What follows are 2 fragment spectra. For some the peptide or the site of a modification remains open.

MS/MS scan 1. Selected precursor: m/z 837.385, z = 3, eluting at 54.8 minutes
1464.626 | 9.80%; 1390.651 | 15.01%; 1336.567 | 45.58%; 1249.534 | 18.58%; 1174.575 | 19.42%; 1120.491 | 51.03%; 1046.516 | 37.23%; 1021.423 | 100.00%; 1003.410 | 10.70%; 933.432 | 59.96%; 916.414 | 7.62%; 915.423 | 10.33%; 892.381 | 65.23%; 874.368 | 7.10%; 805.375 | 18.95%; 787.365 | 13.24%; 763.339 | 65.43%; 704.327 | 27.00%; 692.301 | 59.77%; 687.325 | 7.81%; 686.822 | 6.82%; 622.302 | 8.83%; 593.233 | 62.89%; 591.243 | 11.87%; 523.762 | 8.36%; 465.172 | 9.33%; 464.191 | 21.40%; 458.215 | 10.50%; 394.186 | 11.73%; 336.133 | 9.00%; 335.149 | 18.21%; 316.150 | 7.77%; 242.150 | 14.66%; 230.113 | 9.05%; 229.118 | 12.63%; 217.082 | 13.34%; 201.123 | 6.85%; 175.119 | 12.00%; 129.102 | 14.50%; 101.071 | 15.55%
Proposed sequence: KMESDLTQLQSEVEEAVQ[Deamidated]EC[Carbamidomethyl]R
Chance of being right: 99%
Share of listed intensity explained: 95%
Residues whose order the peaks leave open: K1-D5
Peak identities:
imm(Q) 101.071
y1 175.119
internal-DL-CO 201.123
internal-ES 217.082
internal-DL 229.118
internal-TQ 230.113
internal-QL 242.150
internal-SDL 316.150
y2 335.149
b7-H2O²⁺ 394.186
y3 464.191
b9²⁺ 523.762
b5 591.243
y4 593.233
b11-H2O²⁺ 622.302
b12-H2O²⁺ 686.822
b12-H2O²⁺ isotope 687.325
y5 692.301
b6 704.327
y6 763.339
b7-H2O 787.365
b7 805.375
y7-H2O 874.368
y7 892.381
b8-H2O 915.423
b8-NH3 916.414
b8 933.432
y8-H2O 1003.410
y8 1021.423
b9 1046.516
y9 1120.491
b10 1174.575
y10 1249.534
y11 1336.567
b12 1390.651
y12 1464.626

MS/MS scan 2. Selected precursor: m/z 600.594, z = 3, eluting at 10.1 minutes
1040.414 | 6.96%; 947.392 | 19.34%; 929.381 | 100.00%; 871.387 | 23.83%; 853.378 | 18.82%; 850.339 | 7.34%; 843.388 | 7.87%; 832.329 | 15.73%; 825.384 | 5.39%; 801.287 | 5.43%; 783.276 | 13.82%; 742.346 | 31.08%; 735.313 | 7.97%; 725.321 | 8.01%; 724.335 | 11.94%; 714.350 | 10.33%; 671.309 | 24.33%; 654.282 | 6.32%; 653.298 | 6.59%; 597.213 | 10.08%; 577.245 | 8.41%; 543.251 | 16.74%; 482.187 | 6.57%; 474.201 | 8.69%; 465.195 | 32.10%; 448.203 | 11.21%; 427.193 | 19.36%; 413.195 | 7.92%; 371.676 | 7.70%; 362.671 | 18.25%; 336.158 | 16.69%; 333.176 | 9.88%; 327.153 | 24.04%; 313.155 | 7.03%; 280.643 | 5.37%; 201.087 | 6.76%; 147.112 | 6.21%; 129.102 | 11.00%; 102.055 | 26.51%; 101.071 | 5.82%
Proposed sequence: QREEQAEPD[Dehydrated]GTEDADK
Chance of being right: 80%
Other possibilities: QREEQAE[Dehydrated]PDGTEDADK, 5%
Peak identities (first sequence):
a1 101.071
imm(E) 102.055
y1-H2O 129.102
y1 147.112
internal-AE 201.087
b5-H2O²⁺ 327.153
y3 333.176
b5²⁺ 336.158
b6-H2O²⁺ 362.671
b6²⁺ 371.676
b7-H2O²⁺ 427.193
y4 448.203
y9²⁺ 465.195
internal-PD[Dehydrated]GTE 482.187
b4 543.251
y5 577.245
internal-PD[Dehydrated]GTED 597.213
b5-H2O 653.298
b5-NH3 654.282
b5 671.309
a6 714.350
b6-H2O 724.335
b6-NH3 725.321
y7 735.313
b6 742.346
y8 832.329
a7 843.388
b7-H2O 853.378
b7 871.387
y9 929.381
y10-H2O 1040.414

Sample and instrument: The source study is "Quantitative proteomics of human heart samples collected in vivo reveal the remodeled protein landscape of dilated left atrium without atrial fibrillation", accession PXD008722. Sampled organism(s): Homo sapiens. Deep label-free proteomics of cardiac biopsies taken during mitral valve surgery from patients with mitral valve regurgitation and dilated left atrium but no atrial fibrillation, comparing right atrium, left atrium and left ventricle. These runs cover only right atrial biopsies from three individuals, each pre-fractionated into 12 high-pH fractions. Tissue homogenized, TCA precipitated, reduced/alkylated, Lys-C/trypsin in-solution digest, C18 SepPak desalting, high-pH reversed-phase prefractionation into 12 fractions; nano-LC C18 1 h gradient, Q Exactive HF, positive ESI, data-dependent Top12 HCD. The digesting enzyme was trypsin. The technique used to fragment the peptides was HCD.